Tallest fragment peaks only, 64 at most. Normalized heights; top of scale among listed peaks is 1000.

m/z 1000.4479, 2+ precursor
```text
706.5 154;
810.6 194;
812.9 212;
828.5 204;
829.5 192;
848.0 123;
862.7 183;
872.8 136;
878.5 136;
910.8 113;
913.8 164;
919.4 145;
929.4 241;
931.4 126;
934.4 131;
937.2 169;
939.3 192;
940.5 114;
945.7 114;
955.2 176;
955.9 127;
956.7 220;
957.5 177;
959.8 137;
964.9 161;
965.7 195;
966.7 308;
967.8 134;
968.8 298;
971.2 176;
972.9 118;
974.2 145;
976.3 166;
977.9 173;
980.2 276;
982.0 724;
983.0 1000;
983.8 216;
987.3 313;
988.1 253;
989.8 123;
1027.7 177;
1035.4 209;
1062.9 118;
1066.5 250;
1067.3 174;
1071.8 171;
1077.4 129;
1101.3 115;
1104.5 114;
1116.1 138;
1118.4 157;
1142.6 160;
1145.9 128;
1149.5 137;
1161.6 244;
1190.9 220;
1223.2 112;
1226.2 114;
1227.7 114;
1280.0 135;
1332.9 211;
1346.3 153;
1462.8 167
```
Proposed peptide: EM(+15.99)FDEAAGGGTVINAAGM(+15.99)AR (about even, 60%)
What each peak is: 706.5 y7 | 1190.9 y13 | 1332.9 y15 | 810.6 b7 | 1462.8 b15-NH3

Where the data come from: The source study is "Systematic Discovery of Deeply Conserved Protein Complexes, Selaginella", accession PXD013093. Species of origin: Selaginella moellendorffii. Sample conditions: run type: fraction series; material: green tissue; extract: native protein extract, size exclusion chromatography; fraction: SEC fraction 12. Protease used: trypsin. For these measurements the instrument was Orbitrap Fusion Lumos. Fragments were measured at unit resolution, so match them within 0.5 m/z.